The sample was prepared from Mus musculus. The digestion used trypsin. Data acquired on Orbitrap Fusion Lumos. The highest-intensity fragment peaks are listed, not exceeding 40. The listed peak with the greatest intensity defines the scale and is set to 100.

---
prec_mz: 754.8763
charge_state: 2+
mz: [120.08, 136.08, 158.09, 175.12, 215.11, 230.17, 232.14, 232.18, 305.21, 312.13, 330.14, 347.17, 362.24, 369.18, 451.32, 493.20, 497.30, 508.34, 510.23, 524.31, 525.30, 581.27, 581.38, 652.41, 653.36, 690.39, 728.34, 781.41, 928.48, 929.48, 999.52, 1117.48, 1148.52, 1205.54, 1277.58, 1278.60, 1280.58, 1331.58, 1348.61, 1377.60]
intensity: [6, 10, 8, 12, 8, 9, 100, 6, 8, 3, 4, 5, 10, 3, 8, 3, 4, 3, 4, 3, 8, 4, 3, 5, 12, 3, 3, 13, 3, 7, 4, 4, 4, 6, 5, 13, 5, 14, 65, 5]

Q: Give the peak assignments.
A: 175.12 y1 +R, 232.14 y2 +G, 347.17 y3 +D, 510.23 y4 +Y, 581.27 y5 +A, 728.34 y6 +F, 362.24 b1 +[+304.2071]-G, 525.30 b2 +Y, 653.36 b3 +Q, 781.41 b4 +Q, 928.48 b5 +F, 999.52 b6 +A, 158.09 y1-NH3, 215.11 y2-NH3, 330.14 y3-NH3, 493.20 y4-NH3, 497.30 a2, 120.08 immonium F, 136.08 immonium Y, 305.21 tag ion

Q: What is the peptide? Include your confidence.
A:
#1 [+304.2071]-GYQQFAYDGR: 99%

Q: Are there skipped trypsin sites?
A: The peptide contains none.